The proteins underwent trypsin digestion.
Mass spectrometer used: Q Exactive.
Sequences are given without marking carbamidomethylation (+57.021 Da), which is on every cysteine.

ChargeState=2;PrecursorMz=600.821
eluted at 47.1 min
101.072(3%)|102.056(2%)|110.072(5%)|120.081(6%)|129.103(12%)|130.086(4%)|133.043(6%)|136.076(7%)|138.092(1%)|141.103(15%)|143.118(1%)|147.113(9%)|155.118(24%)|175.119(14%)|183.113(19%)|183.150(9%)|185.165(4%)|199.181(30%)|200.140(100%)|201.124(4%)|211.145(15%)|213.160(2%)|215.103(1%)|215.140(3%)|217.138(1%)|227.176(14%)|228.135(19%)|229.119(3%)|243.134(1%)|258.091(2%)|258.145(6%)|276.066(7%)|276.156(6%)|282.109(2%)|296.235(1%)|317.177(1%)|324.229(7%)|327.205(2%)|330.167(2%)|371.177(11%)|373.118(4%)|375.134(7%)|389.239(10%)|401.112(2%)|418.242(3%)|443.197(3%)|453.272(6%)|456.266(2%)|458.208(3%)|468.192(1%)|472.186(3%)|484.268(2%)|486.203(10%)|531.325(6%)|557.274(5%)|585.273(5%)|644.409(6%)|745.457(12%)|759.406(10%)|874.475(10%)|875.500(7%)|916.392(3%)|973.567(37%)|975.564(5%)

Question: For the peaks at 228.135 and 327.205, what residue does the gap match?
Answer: A gap of 99.070 fits valine (V), residue mass 99.068.

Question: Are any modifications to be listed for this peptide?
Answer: No, none.

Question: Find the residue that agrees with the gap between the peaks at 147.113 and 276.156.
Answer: Here the gap is 129.043, a match for glutamate (E) with its residue mass of 129.043.

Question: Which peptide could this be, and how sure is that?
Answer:
#1 NIVDCPLIEK | almost certain

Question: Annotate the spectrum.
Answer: 147.113 (y1), 276.156 (y2), 389.239 (y3), 759.406 (y6), 228.135 (b2), 327.205 (b3), 129.103 (y1-H2O), 130.086 (y1-NH3), 258.145 (y2-H2O), 200.140 (a2), 324.229 (internal PLI), 371.177 (internal CPL), 373.118 (internal DCP), 375.134 (internal VDC), 453.272 (internal PLIE), 472.186 (internal VDCP), 486.203 (internal DCPL), 102.056 (immonium E), 133.043 (immonium C(cam))
Probable second peptide in the scan: IIVETLLKDR/2 at m/z 600.37, with 175.119 (y1), 227.176 (b2), 418.242 (y3), 531.325 (y4), 644.409 (y5), 745.457 (y6), 973.567 (y8)